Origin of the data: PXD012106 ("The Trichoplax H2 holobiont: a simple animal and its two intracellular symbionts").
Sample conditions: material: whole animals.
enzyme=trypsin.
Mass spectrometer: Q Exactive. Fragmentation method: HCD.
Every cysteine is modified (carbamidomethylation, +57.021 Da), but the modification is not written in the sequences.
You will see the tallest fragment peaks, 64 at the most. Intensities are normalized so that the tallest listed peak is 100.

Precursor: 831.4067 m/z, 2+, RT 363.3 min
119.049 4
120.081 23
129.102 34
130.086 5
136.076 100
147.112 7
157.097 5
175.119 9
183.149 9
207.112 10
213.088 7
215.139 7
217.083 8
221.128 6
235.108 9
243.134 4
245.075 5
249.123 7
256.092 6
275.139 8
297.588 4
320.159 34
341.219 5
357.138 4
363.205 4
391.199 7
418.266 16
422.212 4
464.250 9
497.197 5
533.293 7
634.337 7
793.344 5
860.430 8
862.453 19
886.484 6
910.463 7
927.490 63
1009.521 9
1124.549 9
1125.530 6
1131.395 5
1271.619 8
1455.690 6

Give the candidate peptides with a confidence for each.
GVYAFDFDLTDGTIK
Conf.: 99%

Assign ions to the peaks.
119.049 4 none
120.081 23 immonium F
129.102 34 a_2
130.086 5 y_1-17
136.076 100 immonium Y
147.112 7 y_1
157.097 5 b_2
175.119 9 none
183.149 9 none
207.112 10 internal YA-28
213.088 7 none
215.139 7 internal LT
217.083 8 internal TD
221.128 6 none
235.108 9 internal YA
243.134 4 none
245.075 5 none
249.123 7 none
256.092 6 none
275.139 8 none
297.588 4 none
320.159 34 b_3
341.219 5 none
357.138 4 none
363.205 4 a_4
391.199 7 b_4
418.266 16 y_4
422.212 4 none
464.250 9 none
497.197 5 none
533.293 7 y_5
634.337 7 y_6
793.344 5 none
860.430 8 none
862.453 19 y_8
886.484 6 none
910.463 7 none
927.490 63 none
1009.521 9 y_9
1124.549 9 y_10
1125.530 6 none
1131.395 5 none
1271.619 8 y_11
1455.690 6 none

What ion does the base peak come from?
The peak at m/z 136.076 is immonium Y: the immonium ion of tyrosine.

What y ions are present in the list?
y1, y4, y5, y6, y8, y9, y10 and y11.

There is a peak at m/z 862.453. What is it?
Identity of m/z 862.453: y_8 - the last 8 residues (DLTDGTIK), charge 1+.